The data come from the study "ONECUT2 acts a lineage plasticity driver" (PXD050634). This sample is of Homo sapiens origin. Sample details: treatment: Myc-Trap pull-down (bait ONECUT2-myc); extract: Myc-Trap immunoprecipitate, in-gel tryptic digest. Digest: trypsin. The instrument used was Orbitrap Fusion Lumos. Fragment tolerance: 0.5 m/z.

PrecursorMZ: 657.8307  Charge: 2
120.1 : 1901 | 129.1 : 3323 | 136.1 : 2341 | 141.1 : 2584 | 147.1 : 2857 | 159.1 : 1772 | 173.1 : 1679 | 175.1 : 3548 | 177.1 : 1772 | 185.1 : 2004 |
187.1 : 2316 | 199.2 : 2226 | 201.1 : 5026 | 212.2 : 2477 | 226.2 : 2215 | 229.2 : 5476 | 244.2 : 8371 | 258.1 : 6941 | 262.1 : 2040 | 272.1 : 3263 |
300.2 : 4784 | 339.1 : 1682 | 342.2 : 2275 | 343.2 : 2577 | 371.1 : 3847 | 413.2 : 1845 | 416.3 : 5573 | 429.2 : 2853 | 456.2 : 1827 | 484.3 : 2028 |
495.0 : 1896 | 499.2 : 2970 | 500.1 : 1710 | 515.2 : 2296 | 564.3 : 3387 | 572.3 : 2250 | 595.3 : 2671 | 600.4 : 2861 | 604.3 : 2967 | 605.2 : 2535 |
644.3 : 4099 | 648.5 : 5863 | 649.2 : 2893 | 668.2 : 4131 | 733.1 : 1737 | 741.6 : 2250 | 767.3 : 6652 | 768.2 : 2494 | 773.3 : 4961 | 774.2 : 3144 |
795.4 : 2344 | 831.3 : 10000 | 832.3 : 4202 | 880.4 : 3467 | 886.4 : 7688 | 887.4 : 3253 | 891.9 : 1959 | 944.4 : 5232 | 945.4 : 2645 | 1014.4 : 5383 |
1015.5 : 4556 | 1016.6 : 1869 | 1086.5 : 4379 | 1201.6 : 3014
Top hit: IDAELEEVGPSR
Estimated probability: 0.99
Modified residues: none; Formula: C55H91N15O22; Calculated mass: 1313.6463 Da; Error: +0.4 ppm; Share of listed intensity explained: 37%; Bond coverage: 10 of 11; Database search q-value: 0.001; Protein: Transcription factor TFIIIB component B'' homolog (BDP1, A6H8Y1); Order taken from the database: G9-P10
Peak identities: 175.1 y1, 201.1 a2, 229.2 b2, 262.1 y2, 272.1 a3, 300.2 b3, 342.2 y3-NH3, 416.3 y4, 429.2 b4, 515.2 y5, 644.3 y6, 648.5 precursor-H2O^2+, 773.3 y7, 774.2 y7 13C, 886.4 y8, 887.4 y8 13C, 1015.5 y9, 1016.6 y9 13C, 1086.5 y10, 1201.6 y11